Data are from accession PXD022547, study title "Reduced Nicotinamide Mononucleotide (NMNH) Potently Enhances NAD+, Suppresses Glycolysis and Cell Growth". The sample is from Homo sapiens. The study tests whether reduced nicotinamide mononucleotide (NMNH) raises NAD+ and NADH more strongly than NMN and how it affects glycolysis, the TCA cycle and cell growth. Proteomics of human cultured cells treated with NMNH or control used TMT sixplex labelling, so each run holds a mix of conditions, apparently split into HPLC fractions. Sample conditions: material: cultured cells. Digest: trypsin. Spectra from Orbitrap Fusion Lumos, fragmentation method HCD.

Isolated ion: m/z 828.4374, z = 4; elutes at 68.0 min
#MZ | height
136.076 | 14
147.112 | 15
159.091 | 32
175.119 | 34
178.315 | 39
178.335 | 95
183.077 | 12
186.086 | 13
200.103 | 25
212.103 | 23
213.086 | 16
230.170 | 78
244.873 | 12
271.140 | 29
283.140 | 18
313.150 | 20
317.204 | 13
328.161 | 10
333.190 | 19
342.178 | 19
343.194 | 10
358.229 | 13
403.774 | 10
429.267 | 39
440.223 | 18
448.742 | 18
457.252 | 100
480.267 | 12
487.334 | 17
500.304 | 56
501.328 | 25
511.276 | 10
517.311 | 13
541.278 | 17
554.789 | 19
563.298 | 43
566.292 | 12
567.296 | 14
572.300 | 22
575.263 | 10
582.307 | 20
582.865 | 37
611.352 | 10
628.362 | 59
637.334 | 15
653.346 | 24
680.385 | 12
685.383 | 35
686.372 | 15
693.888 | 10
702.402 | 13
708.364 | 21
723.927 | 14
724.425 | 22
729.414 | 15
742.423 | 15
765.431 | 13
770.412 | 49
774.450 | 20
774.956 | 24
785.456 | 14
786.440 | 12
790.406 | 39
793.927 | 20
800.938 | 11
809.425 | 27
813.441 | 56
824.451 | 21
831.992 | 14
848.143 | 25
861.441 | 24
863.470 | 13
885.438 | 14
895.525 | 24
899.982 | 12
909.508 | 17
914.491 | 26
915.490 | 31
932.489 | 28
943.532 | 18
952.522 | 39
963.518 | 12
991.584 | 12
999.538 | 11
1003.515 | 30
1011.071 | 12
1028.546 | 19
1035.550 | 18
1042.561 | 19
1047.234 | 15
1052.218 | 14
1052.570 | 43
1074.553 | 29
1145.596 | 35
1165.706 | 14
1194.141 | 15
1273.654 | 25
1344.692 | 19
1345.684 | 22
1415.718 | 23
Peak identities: 175.119 -> y1+ +R, 511.276 -> y4+ +QAH, 582.307 -> y5+ +A, 653.346 -> y6+ +A, 790.406 -> y7+ +H, 861.441 -> y8+ +A, 932.489 -> y9+ +A, 1003.515 -> y10+ +A, 1074.553 -> y11+ +A, 1145.596 -> y12+ +A, 1273.654 -> y13+ +Q, 637.334 -> y13++, 1344.692 -> y14+ +A, 1415.718 -> y15+ +A, 708.364 -> y15++, 899.982 -> y19++, 999.538 -> y21++ +AQ, 358.229 -> b2+ +[+229.1629]-GA, 429.267 -> b3+ +A, 500.304 -> b4+ +A, 628.362 -> b5+ +Q, 685.383 -> b6+ +G, 813.441 -> b7+ +Q, 914.491 -> b8+ +T, 1042.561 -> b9+ +Q, 271.140 -> int AAQ, 328.161 -> int QAQ, 342.178 -> int AAAQ, 230.170 -> intact tag, 1345.684 -> y14+ isotope
Possible sequences: {"[+229.1629]-GAAAQGQTQTVAAQAQALAAQAAAAAHAAQAHR": "99%"}
Chemical formula: C135[13C]4H229N48[15N]O45; Backbone bonds with an ion: 23 of 32; Observed mass: 3309.720 Da; Stretches of unproven order: G1-A2, T10-A12, A13-Q14, A15-L18, Q30-H32